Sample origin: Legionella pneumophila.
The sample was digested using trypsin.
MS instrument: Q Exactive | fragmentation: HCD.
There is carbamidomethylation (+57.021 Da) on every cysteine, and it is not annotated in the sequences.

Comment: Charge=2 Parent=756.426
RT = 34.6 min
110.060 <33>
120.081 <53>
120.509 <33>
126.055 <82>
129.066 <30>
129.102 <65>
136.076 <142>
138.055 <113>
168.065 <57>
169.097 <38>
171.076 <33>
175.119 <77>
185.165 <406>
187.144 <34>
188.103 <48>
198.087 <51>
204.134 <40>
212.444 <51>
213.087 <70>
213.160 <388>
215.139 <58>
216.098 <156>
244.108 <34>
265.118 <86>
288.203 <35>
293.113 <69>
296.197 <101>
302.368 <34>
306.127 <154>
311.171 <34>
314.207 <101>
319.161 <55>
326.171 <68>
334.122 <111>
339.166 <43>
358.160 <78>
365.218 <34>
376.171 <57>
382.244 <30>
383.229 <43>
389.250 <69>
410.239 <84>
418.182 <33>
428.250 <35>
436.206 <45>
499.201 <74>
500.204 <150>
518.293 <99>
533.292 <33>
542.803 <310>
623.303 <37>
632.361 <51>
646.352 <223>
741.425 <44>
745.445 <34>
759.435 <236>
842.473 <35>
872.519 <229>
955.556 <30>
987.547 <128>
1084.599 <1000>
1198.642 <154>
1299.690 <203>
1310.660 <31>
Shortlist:
1. VLTNPDLLQETIR (prob. 99%)
Calculated monoisotopic mass: 1510.8355 Da | Cleavages seen: 11 of 12 | Neutral mass: 1510.837 Da | Specificity: one end was not made by the enzyme
Peak annotations: 175.12 is y1, 185.17 is a2, 187.14 is int(LT-CO), 188.10 is int(TN-CO), 198.09 is int(TN-H2O), 213.09 is int(PD), 213.16 is b2, 215.14 is int(LT), 216.10 is int(TN), 288.20 is y2, 296.20 is b3-H2O, 314.21 is b3, 326.17 is int(PDL), 389.25 is y3, 410.24 is b4-H2O, 428.25 is b4, 518.29 is y4, 542.80 is y9^2, 623.30 is b6-NH3, 646.35 is y5, 741.43 is y6-H2O, 759.44 is y6, 872.52 is y7, 987.55 is y8, 1084.60 is y9, 1198.64 is y10, 1299.69 is y11